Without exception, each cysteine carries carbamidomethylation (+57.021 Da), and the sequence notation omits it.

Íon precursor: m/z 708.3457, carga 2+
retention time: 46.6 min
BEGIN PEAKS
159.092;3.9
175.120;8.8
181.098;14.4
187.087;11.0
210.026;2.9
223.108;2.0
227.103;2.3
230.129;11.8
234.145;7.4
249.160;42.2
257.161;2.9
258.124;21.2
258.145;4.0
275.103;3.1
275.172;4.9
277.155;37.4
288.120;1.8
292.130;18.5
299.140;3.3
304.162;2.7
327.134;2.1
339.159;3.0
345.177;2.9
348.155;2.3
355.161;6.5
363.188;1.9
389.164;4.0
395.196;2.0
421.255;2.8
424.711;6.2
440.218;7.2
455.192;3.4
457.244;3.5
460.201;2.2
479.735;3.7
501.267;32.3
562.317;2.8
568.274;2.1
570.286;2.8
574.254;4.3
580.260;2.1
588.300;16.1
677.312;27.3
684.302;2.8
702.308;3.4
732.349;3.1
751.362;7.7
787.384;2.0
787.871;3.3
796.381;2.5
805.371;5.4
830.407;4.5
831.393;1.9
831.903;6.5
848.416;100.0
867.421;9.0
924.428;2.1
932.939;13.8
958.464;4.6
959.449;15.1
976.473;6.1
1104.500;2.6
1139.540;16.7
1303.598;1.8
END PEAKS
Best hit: LYYQPYSPEQK (very high, 99%)
Elemental formula: C67H94N14O20
Mass error: -0.0 ppm
Matched intensity: 65%
Bond coverage: 7 of 10
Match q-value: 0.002
Protein: Cytochrome f (petA, P23577)
Neutral mass: 1414.677 Da
Termini: one end was not made by the enzyme
Residues the ladder does not order: L1-Y2, P8-E9, Q10-K11
Annotated peaks:
y2 275.172
y4 501.267
y5 588.300
y6 751.362
y7 848.416
y7^2 424.711
y8 976.473
y9 1139.540
b2 277.155
b3 440.218
b4 568.274
y2-H2O 257.161
y2-NH3 258.145
y5-H2O 570.286
y7-H2O 830.407
y7-NH3 831.393
y8-H2O 958.464
y8-NH3 959.449
y8-H2O^2 479.735
a2 249.160
int(PE) 227.103
int(YQ) 292.130
int(YY-CO) 299.140
int(YY) 327.134
int(PYS) 348.155
int(PEQ) 355.161
int(YYQ) 455.192
int(PYSPE) 574.254
int(PYSPEQ) 702.308

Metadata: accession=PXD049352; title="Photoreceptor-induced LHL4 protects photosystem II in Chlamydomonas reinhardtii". The sample derives from Chlamydomonas reinhardtii. Mildly lysed cells crosslinked with DMTMM, thylakoids purified and separated by BN-PAGE; LHL4 bands excised, re-crosslinked, in-gel digested; 180 min LC gradient, Orbitrap Exploris 480, stepped HCD, charge 3-8. The peptides result from digestion with trypsin. Instrument of acquisition: Orbitrap Exploris 480.